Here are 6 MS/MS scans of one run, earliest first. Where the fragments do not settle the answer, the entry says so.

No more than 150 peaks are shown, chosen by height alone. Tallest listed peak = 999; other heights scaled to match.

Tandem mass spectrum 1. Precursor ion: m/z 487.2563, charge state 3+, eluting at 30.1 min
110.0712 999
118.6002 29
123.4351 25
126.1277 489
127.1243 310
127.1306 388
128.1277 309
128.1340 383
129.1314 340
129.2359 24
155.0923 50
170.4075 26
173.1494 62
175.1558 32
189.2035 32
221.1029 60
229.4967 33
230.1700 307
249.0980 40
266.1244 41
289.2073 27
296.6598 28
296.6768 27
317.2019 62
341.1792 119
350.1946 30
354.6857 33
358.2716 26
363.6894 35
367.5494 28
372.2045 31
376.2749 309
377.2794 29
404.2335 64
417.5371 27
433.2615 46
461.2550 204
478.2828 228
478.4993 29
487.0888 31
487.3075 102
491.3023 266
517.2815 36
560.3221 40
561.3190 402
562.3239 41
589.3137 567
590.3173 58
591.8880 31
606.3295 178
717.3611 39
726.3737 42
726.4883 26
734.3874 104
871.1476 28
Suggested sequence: no confident match
Precursor neutral mass: 1458.747 Da

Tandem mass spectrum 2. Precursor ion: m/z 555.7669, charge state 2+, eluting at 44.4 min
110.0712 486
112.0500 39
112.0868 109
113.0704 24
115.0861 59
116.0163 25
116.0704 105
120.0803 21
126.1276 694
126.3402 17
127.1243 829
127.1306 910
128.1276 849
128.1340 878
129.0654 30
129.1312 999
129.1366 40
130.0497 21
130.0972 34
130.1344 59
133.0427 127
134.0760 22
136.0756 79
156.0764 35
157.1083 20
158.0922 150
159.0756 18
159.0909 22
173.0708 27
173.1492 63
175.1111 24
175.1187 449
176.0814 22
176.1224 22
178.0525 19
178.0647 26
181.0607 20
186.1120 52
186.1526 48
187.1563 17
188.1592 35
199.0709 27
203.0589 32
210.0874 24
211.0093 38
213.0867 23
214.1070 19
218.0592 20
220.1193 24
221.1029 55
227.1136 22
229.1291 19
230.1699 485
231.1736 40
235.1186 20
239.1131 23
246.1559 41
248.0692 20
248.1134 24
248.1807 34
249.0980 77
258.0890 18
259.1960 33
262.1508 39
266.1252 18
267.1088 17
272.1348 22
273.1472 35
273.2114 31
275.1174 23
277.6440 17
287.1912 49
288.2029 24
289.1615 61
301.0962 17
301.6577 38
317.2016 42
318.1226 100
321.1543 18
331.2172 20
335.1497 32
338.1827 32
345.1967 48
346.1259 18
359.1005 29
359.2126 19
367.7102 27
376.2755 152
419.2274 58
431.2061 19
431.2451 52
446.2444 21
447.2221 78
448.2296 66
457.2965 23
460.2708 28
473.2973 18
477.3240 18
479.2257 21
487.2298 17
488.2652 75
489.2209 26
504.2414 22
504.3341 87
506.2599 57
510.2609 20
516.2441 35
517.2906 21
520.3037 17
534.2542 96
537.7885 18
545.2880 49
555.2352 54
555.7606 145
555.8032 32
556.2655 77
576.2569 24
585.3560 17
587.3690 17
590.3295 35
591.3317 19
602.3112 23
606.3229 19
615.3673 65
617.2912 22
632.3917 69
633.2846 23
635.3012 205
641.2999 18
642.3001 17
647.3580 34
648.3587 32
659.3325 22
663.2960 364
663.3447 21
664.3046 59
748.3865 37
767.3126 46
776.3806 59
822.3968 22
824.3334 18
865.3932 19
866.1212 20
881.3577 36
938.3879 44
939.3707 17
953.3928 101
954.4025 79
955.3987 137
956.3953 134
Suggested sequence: (tmt)-GC(cam)SELC(cam)R
P(correct): 85%
Could also be: another sequence or form, 15%
PTMs: a TMT 6/10/11-plex tag on the N-terminus, carbamidomethylation on C2 and carbamidomethylation on C6 | Calculated monoisotopic mass: 1109.5161 Da | Bond coverage: 6 of 6 | Protein match: Signal-induced proliferation-associated 1-like protein 2 (SIPA1L2, Q9P2F8) | Precursor neutral mass: 1109.519 Da
Annotation: [(175.1187, "y_1+"), (335.1497, "y_2+"), (824.3334, "y_6+"), (287.1912, "b_1+"), (447.2221, "b_2+"), (534.2542, "b_3+"), (663.2960, "b_4+"), (776.3806, "b_5+"), (157.1083, "y_1-H2O+"), (158.0922, "y_1-NH3+"), (318.1226, "y_2-NH3+"), (431.2061, "y_3-NH3+"), (516.2441, "b_3-H2O+"), (259.1960, "a_1+"), (419.2274, "a_2+"), (506.2599, "a_3+"), (635.3012, "a_4+"), (748.3865, "a_5+"), (112.0868, "imm(R-NH3)"), (133.0427, "imm(C(cam))"), (230.1699, "tag ion"), (126.1276, "tag reporter"), (127.1243, "tag reporter"), (127.1306, "tag reporter"), (128.1276, "tag reporter"), (128.1340, "tag reporter"), (129.1312, "tag reporter"), (129.1366, "tag reporter"), (130.1344, "tag reporter"), (176.1224, "y_1+ 13C"), (231.1736, "tag ion 13C"), (664.3046, "b_4+ 13C")]

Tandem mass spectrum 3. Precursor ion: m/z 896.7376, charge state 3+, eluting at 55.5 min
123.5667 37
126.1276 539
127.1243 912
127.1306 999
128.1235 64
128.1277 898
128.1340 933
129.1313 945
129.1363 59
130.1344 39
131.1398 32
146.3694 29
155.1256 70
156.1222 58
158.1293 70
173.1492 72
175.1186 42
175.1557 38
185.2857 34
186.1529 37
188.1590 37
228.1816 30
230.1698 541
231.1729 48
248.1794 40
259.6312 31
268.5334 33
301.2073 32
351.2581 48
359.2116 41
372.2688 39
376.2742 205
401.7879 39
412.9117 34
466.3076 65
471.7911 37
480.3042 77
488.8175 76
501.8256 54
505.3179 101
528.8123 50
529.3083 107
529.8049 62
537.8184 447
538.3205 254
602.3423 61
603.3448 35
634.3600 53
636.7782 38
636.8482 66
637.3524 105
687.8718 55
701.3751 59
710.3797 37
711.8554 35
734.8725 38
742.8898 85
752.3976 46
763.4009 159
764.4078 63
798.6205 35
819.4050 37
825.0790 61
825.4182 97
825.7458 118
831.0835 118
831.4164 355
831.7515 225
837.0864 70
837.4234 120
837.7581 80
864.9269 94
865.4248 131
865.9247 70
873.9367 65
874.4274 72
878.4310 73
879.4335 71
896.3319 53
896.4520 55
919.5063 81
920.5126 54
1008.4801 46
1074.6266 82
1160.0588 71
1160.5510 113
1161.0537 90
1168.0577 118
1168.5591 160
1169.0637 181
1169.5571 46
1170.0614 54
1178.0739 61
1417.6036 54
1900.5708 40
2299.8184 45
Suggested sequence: no reliable match
Precursor neutral mass: 2687.191 Da

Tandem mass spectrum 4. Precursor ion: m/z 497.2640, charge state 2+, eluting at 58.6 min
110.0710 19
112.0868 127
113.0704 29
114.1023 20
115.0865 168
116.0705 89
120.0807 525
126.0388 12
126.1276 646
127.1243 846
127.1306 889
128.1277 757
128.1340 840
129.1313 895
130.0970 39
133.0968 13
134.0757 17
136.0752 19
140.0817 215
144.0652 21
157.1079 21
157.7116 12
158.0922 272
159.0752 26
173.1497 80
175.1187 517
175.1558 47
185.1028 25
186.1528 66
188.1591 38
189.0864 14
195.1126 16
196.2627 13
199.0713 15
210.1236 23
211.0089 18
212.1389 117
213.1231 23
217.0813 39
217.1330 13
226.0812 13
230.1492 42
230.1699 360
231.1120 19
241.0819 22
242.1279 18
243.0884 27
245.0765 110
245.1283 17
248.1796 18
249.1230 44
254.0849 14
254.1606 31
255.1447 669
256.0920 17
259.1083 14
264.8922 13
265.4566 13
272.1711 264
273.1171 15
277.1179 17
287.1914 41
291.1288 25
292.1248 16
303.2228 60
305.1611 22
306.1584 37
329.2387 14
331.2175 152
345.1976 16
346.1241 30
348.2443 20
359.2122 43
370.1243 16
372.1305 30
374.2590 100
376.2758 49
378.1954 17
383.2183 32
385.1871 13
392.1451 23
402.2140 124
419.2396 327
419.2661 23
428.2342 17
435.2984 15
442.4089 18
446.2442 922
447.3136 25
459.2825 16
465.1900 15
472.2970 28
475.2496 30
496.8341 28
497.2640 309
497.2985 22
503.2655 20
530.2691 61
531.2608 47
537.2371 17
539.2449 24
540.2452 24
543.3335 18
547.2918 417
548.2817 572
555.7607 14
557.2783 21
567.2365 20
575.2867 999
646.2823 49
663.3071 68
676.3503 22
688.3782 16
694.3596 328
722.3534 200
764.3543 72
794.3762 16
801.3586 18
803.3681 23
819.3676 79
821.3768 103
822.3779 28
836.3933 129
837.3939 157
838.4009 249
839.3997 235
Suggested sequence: no peptide assigned
Precursor neutral mass: 992.513 Da

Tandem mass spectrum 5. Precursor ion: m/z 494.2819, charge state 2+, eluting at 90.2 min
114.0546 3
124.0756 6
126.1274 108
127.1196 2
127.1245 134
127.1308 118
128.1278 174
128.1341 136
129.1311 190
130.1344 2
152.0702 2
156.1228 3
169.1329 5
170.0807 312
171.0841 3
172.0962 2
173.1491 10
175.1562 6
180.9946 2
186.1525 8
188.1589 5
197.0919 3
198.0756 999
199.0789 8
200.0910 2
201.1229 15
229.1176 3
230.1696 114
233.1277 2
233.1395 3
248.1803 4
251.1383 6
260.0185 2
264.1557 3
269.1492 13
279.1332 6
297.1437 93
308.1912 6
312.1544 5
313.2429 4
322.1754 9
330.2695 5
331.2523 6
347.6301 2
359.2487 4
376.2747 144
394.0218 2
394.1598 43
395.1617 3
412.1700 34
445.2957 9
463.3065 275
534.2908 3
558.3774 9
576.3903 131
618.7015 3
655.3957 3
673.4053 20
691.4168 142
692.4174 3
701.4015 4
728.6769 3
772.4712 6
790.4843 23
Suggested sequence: unidentified
Precursor neutral mass: 986.549 Da

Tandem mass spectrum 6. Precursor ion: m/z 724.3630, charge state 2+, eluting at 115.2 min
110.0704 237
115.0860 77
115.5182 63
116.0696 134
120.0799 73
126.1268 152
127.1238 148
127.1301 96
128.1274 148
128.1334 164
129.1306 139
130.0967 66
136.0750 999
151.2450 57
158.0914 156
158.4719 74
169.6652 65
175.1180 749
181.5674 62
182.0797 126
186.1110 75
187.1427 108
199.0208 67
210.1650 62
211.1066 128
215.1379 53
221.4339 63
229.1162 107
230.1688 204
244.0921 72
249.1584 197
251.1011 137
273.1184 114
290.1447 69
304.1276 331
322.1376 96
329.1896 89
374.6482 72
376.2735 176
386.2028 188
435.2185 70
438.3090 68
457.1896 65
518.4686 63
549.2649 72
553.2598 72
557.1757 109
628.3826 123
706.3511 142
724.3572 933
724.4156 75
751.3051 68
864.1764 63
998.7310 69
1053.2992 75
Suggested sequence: no confident match
Precursor neutral mass: 1446.711 Da

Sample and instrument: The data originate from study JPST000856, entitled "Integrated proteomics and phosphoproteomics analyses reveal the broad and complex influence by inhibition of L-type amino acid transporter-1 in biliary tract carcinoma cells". Taxon: Homo sapiens. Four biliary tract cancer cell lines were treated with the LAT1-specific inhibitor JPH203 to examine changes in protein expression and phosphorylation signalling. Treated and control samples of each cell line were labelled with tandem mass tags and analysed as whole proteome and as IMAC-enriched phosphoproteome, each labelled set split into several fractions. Conditions of this sample: strain: KKU-055; material: biliary tract cancer cells; extract: whole proteome. Digestion of the proteins employed trypsin. Data were collected on Q Exactive.